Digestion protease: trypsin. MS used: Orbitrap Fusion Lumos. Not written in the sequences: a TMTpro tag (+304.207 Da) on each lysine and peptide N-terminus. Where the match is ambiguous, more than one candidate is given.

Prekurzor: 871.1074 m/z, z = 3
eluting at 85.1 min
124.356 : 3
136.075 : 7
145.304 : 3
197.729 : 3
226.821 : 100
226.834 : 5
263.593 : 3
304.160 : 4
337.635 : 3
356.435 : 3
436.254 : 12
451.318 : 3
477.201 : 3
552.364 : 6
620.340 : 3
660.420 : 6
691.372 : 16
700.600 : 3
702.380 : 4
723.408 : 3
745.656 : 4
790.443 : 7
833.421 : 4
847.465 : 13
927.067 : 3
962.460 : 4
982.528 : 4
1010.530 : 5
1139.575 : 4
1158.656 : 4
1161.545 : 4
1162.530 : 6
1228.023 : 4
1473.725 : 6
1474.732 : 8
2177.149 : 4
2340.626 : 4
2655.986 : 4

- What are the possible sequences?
  MPSAVGYQPTLAEEMGVLQ[+0.9840]ER
Reliability: probable, 95%
Other possibilities: none found

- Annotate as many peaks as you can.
  136.075 -> Imm-Y; 304.160 -> y2; 436.254 -> b1; 620.340 -> b3; 691.372 -> b4; 702.380 -> y6; 790.443 -> b5; 833.421 -> y7; 847.465 -> b6; 962.460 -> y8; 982.528 -> a7; 1010.530 -> b7; 1162.530 -> y10; 1473.725 -> y13; 1474.732 -> y13+i

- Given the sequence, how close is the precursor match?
  The theoretical m/z is 871.1071, which gives an error of +0.4 ppm.

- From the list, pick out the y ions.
  y2, y6, y7, y8, y10 and y13.

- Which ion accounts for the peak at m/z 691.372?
  Peak m/z 691.372 -> b4: the first 4 residues (MPSA), charge 1+.

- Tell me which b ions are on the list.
  b1, b3, b4, b5, b6 and b7.